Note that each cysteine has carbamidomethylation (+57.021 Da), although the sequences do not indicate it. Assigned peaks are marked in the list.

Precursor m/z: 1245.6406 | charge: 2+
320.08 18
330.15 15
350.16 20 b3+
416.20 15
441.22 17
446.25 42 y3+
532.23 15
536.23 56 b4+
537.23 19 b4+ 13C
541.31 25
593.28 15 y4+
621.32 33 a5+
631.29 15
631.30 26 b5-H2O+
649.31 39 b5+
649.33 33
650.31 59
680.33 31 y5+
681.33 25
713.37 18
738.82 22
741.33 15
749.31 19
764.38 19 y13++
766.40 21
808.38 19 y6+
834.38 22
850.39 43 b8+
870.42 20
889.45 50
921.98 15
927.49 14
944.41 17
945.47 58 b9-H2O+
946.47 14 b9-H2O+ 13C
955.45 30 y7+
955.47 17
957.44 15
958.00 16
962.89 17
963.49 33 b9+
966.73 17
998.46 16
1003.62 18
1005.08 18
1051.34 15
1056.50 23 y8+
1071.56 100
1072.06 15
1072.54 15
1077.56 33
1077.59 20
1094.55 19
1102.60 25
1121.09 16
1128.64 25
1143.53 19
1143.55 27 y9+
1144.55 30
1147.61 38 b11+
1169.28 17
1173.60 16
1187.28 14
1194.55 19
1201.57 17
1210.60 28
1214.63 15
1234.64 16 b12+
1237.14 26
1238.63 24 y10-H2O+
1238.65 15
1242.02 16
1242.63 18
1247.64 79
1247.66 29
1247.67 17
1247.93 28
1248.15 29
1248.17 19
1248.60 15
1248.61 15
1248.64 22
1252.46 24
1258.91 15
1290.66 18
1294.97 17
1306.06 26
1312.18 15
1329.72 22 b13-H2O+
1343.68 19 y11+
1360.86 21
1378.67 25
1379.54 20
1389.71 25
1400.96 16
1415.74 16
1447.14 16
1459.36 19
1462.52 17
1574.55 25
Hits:
1) YSVWIGGSILASLSTFQSM(+15.99)WIK	0.99
Modified residues: oxidation on M19
Theoretical neutral mass: 2489.2665 Da
Precursor mass error: +0.1 ppm
Backbone bonds with an ion: 14 of 21
Precursor neutral mass: 2489.267 Da
Order not shown by the fragments: Y1-V3, G6-S8, L10-A11, W20-K22

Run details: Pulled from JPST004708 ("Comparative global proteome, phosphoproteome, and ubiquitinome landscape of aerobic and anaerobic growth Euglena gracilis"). The biological material was derived from Euglena gracilis. The sample: strain: NIES-48; material: cells; treatment: anaerobic (sealed, dark, no shaking, 2 days); medium: nitrogen-free modified Cramer-Myers medium pH 3.5; extract: K-epsilon-GG ubiquitin remnant peptide enrichment; method: timsTOF HT, 60 min gradient, DDA. Proteins were cut into peptides with trypsin. MS2 resolution: low (0.5 m/z tolerance).